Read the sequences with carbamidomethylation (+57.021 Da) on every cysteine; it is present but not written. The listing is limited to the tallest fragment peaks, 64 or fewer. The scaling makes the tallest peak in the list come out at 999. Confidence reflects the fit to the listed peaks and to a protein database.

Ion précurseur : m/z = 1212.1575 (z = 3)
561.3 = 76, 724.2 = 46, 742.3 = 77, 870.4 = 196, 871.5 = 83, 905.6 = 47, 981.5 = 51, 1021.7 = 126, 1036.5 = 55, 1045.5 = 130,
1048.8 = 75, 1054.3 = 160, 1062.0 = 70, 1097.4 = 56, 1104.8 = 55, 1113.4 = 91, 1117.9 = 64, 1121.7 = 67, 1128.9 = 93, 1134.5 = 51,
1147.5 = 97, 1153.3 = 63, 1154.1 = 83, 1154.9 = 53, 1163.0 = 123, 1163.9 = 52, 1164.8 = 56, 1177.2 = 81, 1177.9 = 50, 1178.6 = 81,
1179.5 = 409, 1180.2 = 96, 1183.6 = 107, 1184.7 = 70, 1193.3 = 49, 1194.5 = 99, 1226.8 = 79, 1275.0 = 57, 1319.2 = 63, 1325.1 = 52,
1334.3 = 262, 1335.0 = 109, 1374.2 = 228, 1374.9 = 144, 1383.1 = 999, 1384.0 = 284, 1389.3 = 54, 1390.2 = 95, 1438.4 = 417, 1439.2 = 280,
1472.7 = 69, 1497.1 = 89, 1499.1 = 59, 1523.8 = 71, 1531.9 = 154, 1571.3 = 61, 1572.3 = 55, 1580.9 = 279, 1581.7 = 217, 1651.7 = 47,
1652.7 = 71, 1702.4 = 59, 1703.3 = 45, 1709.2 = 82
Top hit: VMDEPAVQPSEPVS[+79.9663]PSCDYDTETDEAKEDDAK (prob. 65%); VMDEPAVQPSEPVSPSCDY[+79.9663]DTETDEAKEDDAK (prob. 10%); VMDEPAVQPSEPVSPS[+79.9663]CDYDTETDEAKEDDAK (prob. 10%)
Positional isomers that this scan does not fully resolve.
Protein: Diacylglycerol kinase eta (Dgkh, D3YXJ0); Protein positions: 635-666; Organism: Mus musculus
Interpreted peaks (best match): 905.6 y8 | 561.3 y10 2+ +TD | 1226.8 y21 2+ | 1383.1 y24 2+ +PSE | 1497.1 y26 2+ +VQ | 1580.9 y28 2+ +PA | 742.3 b7 | 870.4 b8 +Q | 1183.6 b11 +PSE | 1651.7 b29 2+ | 1709.2 b30 2+ +D | 1374.2 y24-H2O 2+ | 724.2 b7-H2O | 1021.7 y28-H3PO4 3+ or y27 3+ | 1054.3 b10 or y28 3+ | 1128.9 y19 2+ or y20-H3PO4 2+ | 1334.3 y24-H3PO4 2+ or y23 2+ | 1438.4 y25-H2O 2+ or y25-NH3 2+ | 1531.9 y28-H3PO4 2+ or y27 2+ | 1179.5 precursor-H3PO4 3+ | 871.5 b8 isotope | 1184.7 b11 isotope

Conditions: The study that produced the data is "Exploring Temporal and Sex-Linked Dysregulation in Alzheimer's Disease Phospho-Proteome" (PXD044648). organism=Mus musculus. The proteins had been digested by trypsin. MS/MS on LTQ Orbitrap Elite, fragmentation by CID. Fragment tolerance: 0.5 m/z.